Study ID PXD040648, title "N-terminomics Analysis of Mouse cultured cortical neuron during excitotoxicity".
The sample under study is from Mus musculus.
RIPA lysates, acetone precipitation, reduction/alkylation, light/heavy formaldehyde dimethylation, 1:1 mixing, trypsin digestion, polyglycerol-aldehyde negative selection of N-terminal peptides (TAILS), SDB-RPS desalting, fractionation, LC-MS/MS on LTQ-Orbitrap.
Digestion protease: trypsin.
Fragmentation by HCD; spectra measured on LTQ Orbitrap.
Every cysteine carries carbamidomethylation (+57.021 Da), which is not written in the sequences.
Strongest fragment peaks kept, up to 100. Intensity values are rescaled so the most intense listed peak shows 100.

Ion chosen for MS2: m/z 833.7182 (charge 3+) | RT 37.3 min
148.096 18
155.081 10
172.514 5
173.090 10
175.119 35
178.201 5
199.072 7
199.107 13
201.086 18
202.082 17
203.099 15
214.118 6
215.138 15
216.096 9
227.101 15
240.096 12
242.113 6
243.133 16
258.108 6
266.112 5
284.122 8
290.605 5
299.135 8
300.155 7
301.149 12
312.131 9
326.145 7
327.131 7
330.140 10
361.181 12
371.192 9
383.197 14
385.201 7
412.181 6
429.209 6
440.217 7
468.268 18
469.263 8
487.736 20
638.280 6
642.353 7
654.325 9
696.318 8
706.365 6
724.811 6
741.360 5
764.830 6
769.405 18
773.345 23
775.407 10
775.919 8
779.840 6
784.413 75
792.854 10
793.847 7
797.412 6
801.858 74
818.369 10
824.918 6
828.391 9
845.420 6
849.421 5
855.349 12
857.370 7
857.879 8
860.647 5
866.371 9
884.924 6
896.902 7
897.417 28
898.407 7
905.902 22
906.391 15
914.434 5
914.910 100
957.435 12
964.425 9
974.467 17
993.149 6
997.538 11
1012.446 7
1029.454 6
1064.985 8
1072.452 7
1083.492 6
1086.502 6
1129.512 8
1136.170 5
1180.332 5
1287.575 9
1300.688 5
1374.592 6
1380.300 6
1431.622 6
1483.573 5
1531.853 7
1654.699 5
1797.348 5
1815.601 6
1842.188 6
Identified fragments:
* 175.12 = y1 +R
* 361.18 = y3 +GE
* 845.42 = y8
* 974.47 = y9 +E
* 487.74 = y9^2
* 696.32 = y14^2
* 724.81 = y15^2 +G
* 773.35 = y16^2 +P
* 801.86 = y17^2 +G
* 866.37 = y18^2 +E
* 914.91 = y19^2 +P
* 964.43 = y20^2 +V
* 1064.99 = y22^2 +SN
* 243.13 = b2 +LE
* 371.19 = b3 +Q
* 897.42 = b8
* 1654.70 = b17
* 654.33 = y6-NH3
* 741.36 = y7-NH3
* 828.39 = y8-NH3
* 957.44 = y9-NH3
* 1072.45 = y10-NH3
* 1287.58 = y13-NH3
* 1374.59 = y14-NH3
* 1431.62 = y15-NH3
* 764.83 = y16-NH3^2
* 792.85 = y17-H2O^2
* 857.37 = y18-H2O^2
* 857.88 = y18-NH3^2
* 905.90 = y19-H2O^2
* 906.39 = y19-NH3^2
* 1012.45 = y21-H2O^2
* 440.22 = b4-H2O
* 215.14 = a2
* 155.08 = int. GP
* 199.11 = int. PE-CO
* 202.08 = int. SN
* 214.12 = int. NV
* 216.10 = int. QS
* 227.10 = int. PE
* 240.10 = int. EQ-H2O
* 242.11 = int. PGS
* 258.11 = int. EQ
* 266.11 = int. PEG-H2O
* 284.12 = int. PEG
* 299.14 = int. GPGS
* 301.15 = int. SNV
* 312.13 = int. QSN-H2O
* 330.14 = int. QSN
* 429.21 = int. QSNV
Best hit: LEQSNVPEGPGSGTGDESSGPRGER, probability 99%
Calculated mass: 2498.1270 Da
Mass error: +2.3 ppm
Share of listed intensity explained: 60%
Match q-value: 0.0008
Protein match: Spectrin beta chain (Sptbn2, Q68FG2)
Protein's organism: Mus musculus
Measured neutral mass: 2498.133 Da
Order not shown by the fragments: L1-E2, S4-N5, S12-D16, S18-R22, G23-E24